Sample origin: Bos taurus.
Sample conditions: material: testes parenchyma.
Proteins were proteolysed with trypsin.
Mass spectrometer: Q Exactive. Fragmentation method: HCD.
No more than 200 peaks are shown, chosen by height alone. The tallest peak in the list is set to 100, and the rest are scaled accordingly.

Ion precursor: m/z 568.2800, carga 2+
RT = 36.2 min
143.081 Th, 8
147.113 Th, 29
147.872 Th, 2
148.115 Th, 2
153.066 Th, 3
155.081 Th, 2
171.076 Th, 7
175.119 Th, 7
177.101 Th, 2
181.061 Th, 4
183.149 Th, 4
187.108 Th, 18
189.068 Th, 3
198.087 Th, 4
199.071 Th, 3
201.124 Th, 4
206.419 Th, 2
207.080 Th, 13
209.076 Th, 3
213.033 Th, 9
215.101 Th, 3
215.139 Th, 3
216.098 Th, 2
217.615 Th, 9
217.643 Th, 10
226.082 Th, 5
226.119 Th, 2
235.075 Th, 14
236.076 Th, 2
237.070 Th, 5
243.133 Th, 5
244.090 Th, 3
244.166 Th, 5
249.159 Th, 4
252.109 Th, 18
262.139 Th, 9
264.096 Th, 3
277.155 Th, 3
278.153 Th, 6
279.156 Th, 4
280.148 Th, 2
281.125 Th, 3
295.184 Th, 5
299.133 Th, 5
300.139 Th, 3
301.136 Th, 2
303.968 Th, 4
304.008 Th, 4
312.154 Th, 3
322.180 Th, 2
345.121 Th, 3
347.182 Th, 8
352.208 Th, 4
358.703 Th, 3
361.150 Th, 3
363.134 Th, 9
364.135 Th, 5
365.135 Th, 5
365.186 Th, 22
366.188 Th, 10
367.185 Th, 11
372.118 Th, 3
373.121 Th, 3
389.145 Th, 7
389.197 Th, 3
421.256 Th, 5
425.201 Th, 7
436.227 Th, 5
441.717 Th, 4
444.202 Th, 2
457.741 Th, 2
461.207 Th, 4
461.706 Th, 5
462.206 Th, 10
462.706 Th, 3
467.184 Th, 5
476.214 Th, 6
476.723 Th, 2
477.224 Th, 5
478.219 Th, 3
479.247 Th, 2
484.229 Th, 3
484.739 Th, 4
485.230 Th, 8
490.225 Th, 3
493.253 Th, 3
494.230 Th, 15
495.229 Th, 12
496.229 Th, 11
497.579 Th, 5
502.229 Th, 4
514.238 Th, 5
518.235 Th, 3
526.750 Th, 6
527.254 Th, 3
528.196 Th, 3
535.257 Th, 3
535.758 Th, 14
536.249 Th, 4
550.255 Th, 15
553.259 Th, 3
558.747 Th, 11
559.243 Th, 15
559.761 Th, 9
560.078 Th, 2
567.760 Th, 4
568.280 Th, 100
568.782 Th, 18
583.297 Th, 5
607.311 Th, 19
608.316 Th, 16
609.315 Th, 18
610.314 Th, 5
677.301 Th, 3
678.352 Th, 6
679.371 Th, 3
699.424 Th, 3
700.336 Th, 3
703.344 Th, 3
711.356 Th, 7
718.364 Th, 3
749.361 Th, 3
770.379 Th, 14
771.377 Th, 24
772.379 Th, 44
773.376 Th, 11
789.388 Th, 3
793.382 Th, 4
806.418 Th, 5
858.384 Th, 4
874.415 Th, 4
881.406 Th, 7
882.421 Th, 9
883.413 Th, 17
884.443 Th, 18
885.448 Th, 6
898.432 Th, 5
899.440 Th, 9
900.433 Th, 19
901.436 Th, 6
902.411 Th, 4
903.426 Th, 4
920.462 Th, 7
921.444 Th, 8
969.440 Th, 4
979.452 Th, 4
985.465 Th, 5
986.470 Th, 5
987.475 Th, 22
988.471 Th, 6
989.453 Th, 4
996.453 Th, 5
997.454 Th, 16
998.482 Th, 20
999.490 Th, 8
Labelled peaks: 147.113 y1 | 262.139 y2 | 425.201 y3 | 553.259 y4 | 700.336 y5 | 771.377 y6 | 884.443 y7 | 998.482 y8 | 252.109 b2 | 365.186 b3 | 436.227 b4 | 583.297 b5 | 711.356 b6 | 874.415 b7 | 989.453 b8 | 535.257 y4-H2O | 347.182 b3-H2O | 559.761 precursor-NH3++ | 568.280 precursor++ | 148.115 y1 13C | 366.188 b3 13C | 568.782 precursor++ 13C | 885.448 y7 13C | 999.490 y8 13C
Sequence: HNLAFQYDK
Conf.: very high, 99%
Modified residues: none; Share of listed intensity explained: 30%; Cleavages seen: 8 of 8; Order not fixed by the main ion series: none
Apparently also in the isolation window: M[Oxidation]SQYLESMK, 2+, precursor 566.75. Ions: 235.075 b2 | 278.153 y2 | 363.134 b3 | 494.230 y4 | 607.311 y5 | 770.379 y6 | 898.432 y7 | 985.465 y8